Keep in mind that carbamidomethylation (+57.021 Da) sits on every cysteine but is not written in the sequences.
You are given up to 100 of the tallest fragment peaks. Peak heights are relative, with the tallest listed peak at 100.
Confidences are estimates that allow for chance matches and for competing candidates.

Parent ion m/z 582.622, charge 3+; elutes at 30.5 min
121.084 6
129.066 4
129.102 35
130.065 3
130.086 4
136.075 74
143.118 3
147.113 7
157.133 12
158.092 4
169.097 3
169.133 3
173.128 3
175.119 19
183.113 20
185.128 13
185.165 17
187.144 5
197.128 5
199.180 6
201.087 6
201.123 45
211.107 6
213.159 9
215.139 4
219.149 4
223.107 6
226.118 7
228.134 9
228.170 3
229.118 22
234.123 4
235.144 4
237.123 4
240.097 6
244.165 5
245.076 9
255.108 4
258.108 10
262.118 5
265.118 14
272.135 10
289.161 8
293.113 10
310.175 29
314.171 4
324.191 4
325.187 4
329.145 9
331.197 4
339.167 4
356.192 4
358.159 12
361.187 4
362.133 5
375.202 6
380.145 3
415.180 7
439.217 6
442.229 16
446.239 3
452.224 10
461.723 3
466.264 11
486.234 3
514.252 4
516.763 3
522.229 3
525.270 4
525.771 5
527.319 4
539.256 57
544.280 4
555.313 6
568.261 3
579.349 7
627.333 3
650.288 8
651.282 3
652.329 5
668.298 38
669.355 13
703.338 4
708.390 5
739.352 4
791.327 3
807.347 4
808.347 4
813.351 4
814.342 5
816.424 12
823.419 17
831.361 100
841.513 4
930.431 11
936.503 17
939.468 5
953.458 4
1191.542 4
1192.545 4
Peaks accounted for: y1 +R at 175.119, y2 +N at 289.161, y3 +Y at 452.224, y4 +S at 539.256, y5 +E at 668.298, y6 +Y at 831.361, y7 +V at 930.431, y9 +NF at 1191.542, b2 +LA at 185.128, b3 +E at 314.171, b4 +Q at 442.229, b5 +I at 555.313, b6 +N at 669.355, b7 +F at 816.424, y1-NH3 at 158.092, y2-NH3 at 272.135, y4-NH3 at 522.229, y5-H2O at 650.288, y6-H2O at 813.351, y6-NH3 at 814.342, b6-NH3 at 652.329, a2 at 157.133, a5 at 527.319, int. AE at 201.087, int. IN at 228.134, int. NF-CO at 234.123, int. EQ-H2O at 240.097, int. EQ at 258.108, int. NF at 262.118, int. YE-CO at 265.118, int. YE at 293.113, int. AEQ at 329.145, int. QIN at 356.192, int. NFV at 361.187, int. YES-H2O at 362.133, int. INF at 375.202, int. YES at 380.145, imm Y at 136.075, y9 isotope at 1192.545
Leading candidate: LAEQINFVYESYNR - 99%
Elemental formula: C79H116N20O25
Theoretical neutral mass: 1744.8420 Da
Protein's organism: Acetivibrio thermocellus
Precursor neutral mass: 1744.844 Da

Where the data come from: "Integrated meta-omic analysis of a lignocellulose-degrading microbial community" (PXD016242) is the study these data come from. Recorded for this sample: organism: SEM1b microbial consortium (Ruminiclostridium thermocellum, Coprothermobacter proteolyticus, Methanothermobacter thermautotrophicus and others); material: cells from culture; medium: spruce cellulose medium; time: 13 h. Digest: trypsin. Precursors were fragmented using HCD; instrument: Q Exactive.